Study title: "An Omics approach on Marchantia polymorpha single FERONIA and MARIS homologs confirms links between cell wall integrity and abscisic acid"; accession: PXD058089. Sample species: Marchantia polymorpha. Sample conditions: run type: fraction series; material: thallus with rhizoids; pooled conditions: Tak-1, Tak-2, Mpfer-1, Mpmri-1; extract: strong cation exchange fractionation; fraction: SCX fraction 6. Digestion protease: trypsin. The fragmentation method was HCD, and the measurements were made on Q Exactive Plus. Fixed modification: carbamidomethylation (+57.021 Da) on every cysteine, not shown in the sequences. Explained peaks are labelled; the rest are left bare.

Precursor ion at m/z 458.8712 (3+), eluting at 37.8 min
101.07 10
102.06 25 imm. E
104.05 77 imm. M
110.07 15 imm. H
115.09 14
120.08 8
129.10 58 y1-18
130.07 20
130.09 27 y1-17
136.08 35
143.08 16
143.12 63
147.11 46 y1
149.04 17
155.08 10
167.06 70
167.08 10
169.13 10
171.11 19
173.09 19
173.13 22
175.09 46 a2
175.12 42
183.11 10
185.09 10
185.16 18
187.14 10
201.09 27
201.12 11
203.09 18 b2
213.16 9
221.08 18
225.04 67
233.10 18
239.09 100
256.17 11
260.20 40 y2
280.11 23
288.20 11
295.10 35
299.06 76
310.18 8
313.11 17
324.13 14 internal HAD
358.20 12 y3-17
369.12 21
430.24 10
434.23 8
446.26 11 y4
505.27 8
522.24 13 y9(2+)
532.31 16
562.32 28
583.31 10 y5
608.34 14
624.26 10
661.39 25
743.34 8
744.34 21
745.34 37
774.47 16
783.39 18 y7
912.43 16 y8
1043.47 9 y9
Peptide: MAEMEAEHADLK 99%
Monoisotopic mass: 1373.5955 Da | Precursor mass error: -2.7 ppm | Matched intensity: 30% | Neutral mass: 1373.592 Da | Order taken from the database: M1-A2, A6-E7, A9-D10